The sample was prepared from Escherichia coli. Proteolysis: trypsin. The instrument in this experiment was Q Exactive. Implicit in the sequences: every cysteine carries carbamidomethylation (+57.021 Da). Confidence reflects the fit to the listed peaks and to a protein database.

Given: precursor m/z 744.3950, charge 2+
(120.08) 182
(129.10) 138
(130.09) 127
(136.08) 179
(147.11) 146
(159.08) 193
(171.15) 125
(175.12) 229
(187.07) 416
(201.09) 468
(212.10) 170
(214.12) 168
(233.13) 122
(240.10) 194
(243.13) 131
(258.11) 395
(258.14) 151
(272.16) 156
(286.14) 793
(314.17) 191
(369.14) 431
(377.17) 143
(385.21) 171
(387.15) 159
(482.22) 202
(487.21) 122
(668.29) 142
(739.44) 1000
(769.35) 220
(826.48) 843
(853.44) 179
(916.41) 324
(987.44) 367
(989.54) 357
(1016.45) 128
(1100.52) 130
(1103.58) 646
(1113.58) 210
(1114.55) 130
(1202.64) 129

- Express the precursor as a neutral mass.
  Mass (neutral) 1486.775 Da, computed as (m/z − 1.00728) × 2.

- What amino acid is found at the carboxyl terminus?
  R = arginine.

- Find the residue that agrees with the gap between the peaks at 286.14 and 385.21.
  The separation is 99.07, consistent with valine (V) at residue mass 99.07.

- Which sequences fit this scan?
  * ADVVNYSPGPVITR (confident, 99%)

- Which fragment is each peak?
  imm. Y: 136.08
a2: 159.08
y1: 175.12
b2: 187.07
internal VN: 214.12
a3: 258.14
b3: 286.14
internal DVV: 314.17
b4: 385.21
b5-NH3: 482.22
y7: 739.44
y8: 826.48
y9: 989.54
y10: 1103.58
y11: 1202.64

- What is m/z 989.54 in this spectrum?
  Identity of m/z 989.54: y9 - the last 9 residues (YSPGPVITR), charge 1+.

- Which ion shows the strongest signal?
  That peak, m/z 739.44, is y7: the last 7 residues (PGPVITR), charge 1+.

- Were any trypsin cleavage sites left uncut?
  Missed sites: 0.

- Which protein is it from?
  DNA translocase FtsK (ftsK, Q8X5H9), residues 892 to 905.